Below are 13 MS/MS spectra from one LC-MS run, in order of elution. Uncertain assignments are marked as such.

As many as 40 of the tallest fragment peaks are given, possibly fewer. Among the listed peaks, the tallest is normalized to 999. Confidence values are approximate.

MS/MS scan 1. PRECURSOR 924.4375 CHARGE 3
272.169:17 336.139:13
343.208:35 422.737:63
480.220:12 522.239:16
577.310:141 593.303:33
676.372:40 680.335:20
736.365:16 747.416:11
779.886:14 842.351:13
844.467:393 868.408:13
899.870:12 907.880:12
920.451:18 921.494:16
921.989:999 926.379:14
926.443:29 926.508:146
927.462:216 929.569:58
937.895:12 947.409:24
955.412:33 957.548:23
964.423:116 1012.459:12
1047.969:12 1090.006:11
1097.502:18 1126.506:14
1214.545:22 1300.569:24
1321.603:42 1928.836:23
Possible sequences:
1. HAPSSISSTGSNSSN(deam)GNNNLPAVSFAPR - 60%
2. HAPSSISSTGSNSSNGN(deam)NNLPAVSFAPR - 15%
3. HAPSSISSTGSNSSNGNNN(deam)LPAVSFAPR - 10%
4. HAPSSISSTGSNSSNGNN(deam)NLPAVSFAPR - 10%
The peaks do not settle the modification site.
Fragment ions under the best match: 844.467 (y8); 577.310 (y5); 964.423 (b20^2+); 422.737 (y8^2+); 676.372 (y6); 343.208 (y3); 955.412 (b20-H2O^2+); 593.303 (b6); 1300.569 (b14); 957.548 (y9); 680.335 (b7); 272.169 (y2); 736.365 (y14^2+); 1126.506 (b12); 779.886 (y15^2+); 842.351 (b18-NH3^2+); 868.408 (b9); 907.880 (b19^2+); 480.220 (b5); 1012.459 (b11); 1090.006 (y22^2+); 747.416 (y7)

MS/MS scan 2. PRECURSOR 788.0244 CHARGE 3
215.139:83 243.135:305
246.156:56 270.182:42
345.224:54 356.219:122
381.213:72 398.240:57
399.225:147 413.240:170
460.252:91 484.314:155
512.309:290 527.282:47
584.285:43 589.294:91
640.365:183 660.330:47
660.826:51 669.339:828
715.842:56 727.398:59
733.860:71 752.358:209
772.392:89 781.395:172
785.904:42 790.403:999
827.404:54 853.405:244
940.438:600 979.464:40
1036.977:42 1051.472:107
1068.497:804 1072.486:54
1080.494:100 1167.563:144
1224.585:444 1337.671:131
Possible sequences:
1. MASDGSC(cam)QGVIALNMEDGTLHR - 60%
Fragment ions: 940.438 (y8-H2O); 1167.563 (y10-H2O); 1080.494 (y20^2+); 827.404 (y7); 1072.486 (y9); 584.285 (y10-H2O^2+); 1036.977 (y19^2+); 979.464 (y18^2+)

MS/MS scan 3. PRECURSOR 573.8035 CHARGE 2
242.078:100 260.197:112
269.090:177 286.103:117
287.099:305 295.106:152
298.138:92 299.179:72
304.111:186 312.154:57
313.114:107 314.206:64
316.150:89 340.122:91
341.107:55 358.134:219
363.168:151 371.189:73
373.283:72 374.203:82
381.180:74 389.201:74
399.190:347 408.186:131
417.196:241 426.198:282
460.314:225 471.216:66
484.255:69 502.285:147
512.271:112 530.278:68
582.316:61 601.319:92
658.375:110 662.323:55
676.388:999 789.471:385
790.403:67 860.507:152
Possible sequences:
1. N(deam)GNALTDSLLK - 90%
Calculated mass: 1145.5928 Da
Fragment ions: 676.388 (y6); 789.471 (y7); 287.099 (b3); 417.196 (internal LTDS); 460.314 (y4); 358.134 (b4); 269.090 (b3-H2O); 860.507 (y8); 260.197 (y2); 658.375 (y6-H2O); 298.138 (internal DSL-H2O); 340.122 (b4-H2O); 316.150 (internal DSL); 373.283 (y3); 471.216 (b5); 314.206 (internal SLL); 341.107 (b4-NH3)

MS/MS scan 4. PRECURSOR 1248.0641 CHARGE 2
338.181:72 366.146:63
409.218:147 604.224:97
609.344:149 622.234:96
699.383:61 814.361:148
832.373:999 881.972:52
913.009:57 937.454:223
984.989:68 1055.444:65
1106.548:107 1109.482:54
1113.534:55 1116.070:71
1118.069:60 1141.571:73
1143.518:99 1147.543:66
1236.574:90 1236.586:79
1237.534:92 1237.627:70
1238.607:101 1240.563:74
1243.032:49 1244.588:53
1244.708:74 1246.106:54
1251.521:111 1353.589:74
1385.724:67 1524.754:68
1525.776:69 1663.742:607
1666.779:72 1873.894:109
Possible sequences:
1. ETFDEPIPNVN(deam)EGEENASIAYR - 45%
2. ETFDEPIPNVNEGEEN(deam)ASIAYR - 25%
3. ETFDEPIPN(deam)VNEGEENASIAYR - 15%
The peaks do not settle the modification site.
Fragment ions under the best match: 832.373 (b7); 1663.742 (y15); 937.454 (y17^2+); 609.344 (y5); 814.361 (b7-H2O); 409.218 (y3); 1873.894 (y17); 604.224 (b5-H2O); 622.234 (b5); 1353.589 (y12); 338.181 (y2)

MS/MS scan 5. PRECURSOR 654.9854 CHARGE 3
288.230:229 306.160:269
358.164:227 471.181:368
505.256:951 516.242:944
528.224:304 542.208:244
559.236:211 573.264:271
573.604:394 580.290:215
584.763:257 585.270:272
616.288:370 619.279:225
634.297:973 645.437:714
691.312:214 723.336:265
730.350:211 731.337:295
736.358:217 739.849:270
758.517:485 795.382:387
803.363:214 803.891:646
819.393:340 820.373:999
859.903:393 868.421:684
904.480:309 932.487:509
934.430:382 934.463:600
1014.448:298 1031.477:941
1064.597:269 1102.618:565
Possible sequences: unassigned

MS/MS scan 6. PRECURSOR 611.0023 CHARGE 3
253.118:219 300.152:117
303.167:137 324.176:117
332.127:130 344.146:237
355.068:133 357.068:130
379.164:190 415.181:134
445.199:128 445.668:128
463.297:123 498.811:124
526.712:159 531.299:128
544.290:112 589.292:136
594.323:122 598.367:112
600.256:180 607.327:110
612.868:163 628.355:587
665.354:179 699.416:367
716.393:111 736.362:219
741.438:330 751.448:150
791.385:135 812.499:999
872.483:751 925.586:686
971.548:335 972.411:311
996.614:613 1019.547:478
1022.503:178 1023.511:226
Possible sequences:
1. SQYLDDIAILTGAT(-h2o)VIR - 70%
2. SQYLDDIAILT(-h2o)GATVIR - 10%
The peaks do not settle the modification site.
Fragment ions under the best match: 812.499 (y8); 872.483 (y16^2+); 925.586 (y9); 996.614 (y10); 699.416 (y7); 344.146 (internal LDD); 379.164 (b3); 612.868 (y12^2+); 415.181 (internal DDIA); 498.811 (y10^2+); 463.297 (y9^2+); 598.367 (y6)

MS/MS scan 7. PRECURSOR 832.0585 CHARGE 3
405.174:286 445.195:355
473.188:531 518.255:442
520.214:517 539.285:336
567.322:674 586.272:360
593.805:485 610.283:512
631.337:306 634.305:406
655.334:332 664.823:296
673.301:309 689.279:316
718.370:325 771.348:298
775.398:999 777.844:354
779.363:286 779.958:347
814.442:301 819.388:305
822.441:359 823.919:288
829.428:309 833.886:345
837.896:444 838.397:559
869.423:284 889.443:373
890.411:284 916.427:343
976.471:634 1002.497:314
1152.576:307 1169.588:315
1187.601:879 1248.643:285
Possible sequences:
1. EDDLLSFTN(deam)GNTPLSNGSLIDDR - 70%
2. EDDLLSFTNGN(deam)TPLSNGSLIDDR - 20%
Fragment ions under the best match: 775.398 (y7); 976.471 (y9); 838.397 (y16^2+ iso1); 473.188 (b4); 593.805 (y11^2+); 837.896 (y16^2+); 518.255 (y4); 889.443 (y8); 586.272 (b5); 445.195 (a4); 718.370 (y6); 1169.588 (y11-NH3); 1002.497 (y19-H2O^2+); 673.301 (b6); 631.337 (y5); 405.174 (y3)

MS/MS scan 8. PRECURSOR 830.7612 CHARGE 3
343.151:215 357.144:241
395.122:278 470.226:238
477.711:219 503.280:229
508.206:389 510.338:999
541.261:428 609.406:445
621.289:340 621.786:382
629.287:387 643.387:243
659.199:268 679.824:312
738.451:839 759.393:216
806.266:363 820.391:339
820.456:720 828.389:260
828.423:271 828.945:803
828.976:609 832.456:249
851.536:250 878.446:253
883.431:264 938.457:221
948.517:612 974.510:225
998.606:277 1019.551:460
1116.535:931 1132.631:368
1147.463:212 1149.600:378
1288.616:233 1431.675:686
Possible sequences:
1. (+26)-TNDLAGDGTTTSVVLAQGFIAEGVK - 35%
Fragment ions: 820.456 (y8); 948.517 (y9); 1019.551 (y10); 541.261 (b5); 1132.631 (y11); 357.144 (b3); 470.226 (b4); 503.280 (y5)

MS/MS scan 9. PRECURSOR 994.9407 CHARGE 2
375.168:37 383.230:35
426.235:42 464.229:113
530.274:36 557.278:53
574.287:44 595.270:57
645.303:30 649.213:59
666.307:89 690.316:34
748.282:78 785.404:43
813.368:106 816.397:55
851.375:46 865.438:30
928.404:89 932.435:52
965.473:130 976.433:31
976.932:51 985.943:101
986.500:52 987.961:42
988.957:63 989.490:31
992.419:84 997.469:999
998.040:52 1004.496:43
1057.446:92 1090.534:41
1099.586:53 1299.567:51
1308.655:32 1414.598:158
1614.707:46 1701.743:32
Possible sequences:
1. VGMSSIDELEDFAMGTMR - 99%
Calculated mass: 1987.8689 Da
Fragment ions: 1414.598 (y12); 464.229 (y4); 813.368 (y7); 985.943 (p-H2O^2+); 1057.446 (y9); 928.404 (y8); 666.307 (y6); 595.270 (y5); 557.278 (b6-H2O); 932.435 (b9); 1299.567 (y11); 1614.707 (y14); 851.375 (y15^2+); 375.168 (b4); 690.316 (b7); 1701.743 (y15)

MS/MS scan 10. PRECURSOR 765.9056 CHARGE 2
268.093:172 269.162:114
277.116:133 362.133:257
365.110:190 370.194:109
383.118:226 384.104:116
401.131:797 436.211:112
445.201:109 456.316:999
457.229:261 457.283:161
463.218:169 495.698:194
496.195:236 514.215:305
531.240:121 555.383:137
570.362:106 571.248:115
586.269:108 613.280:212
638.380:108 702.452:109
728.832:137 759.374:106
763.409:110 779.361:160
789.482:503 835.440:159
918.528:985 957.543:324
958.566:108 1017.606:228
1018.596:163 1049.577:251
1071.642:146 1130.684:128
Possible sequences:
1. (ac)-ENDLVESFVPLVK - 70%
Fragment ions: 456.316 (y4); 918.528 (y8); 401.131 (b3); 789.482 (y7); 514.215 (b4); 457.229 (internal DLVE); 496.195 (b4-H2O); 1017.606 (y9); 383.118 (b3-H2O); 613.280 (b5); 268.093 (b2-H2O); 463.218 (internal VESF); 457.283 (internal FVPL); 555.383 (y5); 1130.684 (y10); 384.104 (b3-NH3); 702.452 (y6)

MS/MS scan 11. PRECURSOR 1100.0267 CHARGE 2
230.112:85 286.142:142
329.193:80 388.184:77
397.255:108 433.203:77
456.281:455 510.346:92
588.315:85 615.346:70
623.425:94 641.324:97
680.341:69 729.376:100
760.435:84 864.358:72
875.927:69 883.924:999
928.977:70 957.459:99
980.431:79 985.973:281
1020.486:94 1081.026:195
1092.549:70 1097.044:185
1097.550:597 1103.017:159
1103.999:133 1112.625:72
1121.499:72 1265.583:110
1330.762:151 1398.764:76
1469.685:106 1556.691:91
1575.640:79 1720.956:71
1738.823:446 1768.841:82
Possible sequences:
1. DLGFPLSGFTC(triox)DQM(ox)LLLHK - 85%
Calculated mass: 2198.0388 Da
Fragment ions: 883.924 (y15^2+); 985.973 (y17^2+); 286.142 (b3); 1265.583 (y10); 397.255 (y3); 1469.685 (y12); 957.459 (y16^2+); 623.425 (y5); 510.346 (y4); 1556.691 (y13); 433.203 (b4)

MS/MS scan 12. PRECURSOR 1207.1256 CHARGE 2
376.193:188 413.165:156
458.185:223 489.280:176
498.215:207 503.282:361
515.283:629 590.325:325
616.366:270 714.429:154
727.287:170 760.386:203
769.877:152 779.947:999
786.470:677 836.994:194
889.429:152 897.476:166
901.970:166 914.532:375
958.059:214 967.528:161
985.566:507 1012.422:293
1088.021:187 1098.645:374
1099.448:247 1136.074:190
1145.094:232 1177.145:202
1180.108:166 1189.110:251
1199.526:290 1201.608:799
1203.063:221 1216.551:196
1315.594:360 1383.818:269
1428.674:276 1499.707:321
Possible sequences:
1. TN(-nh3)DLAGDGTTTSVVLAQGLIAEGVK - 35%
Fragment ions: 786.470 (y8); 985.566 (y10); 914.532 (y9); 1098.645 (y11); 503.282 (y5); 1315.594 (b14); 1499.707 (b16); 1012.422 (b11-H2O); 1199.526 (b13-NH3); 1428.674 (b15); 616.366 (y6); 1383.818 (y14); 1099.448 (b12-H2O); 498.215 (b5); 1216.551 (b13); 727.287 (b8)

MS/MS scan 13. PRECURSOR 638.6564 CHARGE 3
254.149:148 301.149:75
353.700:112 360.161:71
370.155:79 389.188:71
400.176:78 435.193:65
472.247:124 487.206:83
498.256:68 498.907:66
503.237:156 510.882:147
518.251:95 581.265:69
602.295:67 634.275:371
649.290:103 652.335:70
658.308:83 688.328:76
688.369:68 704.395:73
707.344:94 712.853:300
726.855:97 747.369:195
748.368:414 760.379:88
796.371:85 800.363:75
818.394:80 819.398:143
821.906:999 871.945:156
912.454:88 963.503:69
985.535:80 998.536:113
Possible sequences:
1. ATVFATDAILAALMC(cam)APR with a sodium ion in place of a proton (+21.982 Da); the site is not settled - 40%
Fragment ions: 821.906 (y15^2+); 748.368 (y14^2+); 634.275 (y5); 712.853 (y13^2+); 747.369 (y6); 503.237 (y4); 254.149 (b3-H2O); 472.247 (b5-H2O); 912.454 (b9); 818.394 (y7)

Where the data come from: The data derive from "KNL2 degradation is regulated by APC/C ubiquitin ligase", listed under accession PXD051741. The sample analysed here came from Arabidopsis thaliana. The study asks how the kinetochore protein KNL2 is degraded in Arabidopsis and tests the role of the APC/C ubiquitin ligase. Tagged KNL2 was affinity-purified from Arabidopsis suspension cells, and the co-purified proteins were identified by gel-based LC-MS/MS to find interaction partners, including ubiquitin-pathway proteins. GS-tagged KNL2 was affinity-purified on IgG magnetic beads from PSB-D cell extracts, separated by SDS-PAGE, and the gel lanes were sliced and digested in-gel with trypsin. Peptides were run on a C18 nanoLC coupled to a maXis plus UHR-QTOF with DDA and CID. Proteins were subjected to digestion with trypsin. Instrument: maXis.